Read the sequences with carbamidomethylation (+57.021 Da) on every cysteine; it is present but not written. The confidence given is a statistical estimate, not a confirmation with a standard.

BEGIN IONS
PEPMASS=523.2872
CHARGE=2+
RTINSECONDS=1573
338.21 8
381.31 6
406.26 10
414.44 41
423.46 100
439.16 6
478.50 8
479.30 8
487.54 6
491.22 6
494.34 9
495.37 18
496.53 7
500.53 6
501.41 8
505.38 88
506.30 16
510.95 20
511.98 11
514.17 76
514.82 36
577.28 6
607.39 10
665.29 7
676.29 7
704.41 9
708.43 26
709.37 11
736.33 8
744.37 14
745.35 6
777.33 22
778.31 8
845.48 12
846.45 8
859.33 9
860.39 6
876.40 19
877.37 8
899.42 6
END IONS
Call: AEHTLLAYK - 99%
Formula: C48H76N12O14
Theoretical neutral mass: 1044.5604 Da
Precursor mass error: -0.5 ppm
Share of listed intensity explained: 48%
Cleavages seen: 7 of 8
From protein: 14-3-3-like protein (P52908)
Location: 148-156
Observed mass: 1044.560 Da
Peptide ends: one end was not made by the enzyme
Ion assignments:
* 338.21 = b3
* 381.31 = y3
* 414.44 = y7-H2O^2
* 423.46 = y7^2
* 439.16 = b4
* 494.34 = y4
* 514.17 = prec-H2O^2
* 607.39 = y5
* 665.29 = b6
* 708.43 = y6
* 709.37 = y6 iso1
* 736.33 = b7
* 845.48 = y7
* 846.45 = y7 iso1
* 899.42 = b8

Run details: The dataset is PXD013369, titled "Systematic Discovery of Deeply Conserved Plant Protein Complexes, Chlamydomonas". The biological source of the sample is Chlamydomonas reinhardtii. Conditions of this sample: run type: fraction series; material: whole cells; fraction: 50. The protein sample was treated with trypsin for digestion. The data were collected using CID fragmentation. Fragment masses are of low resolution, good to about 0.5 m/z.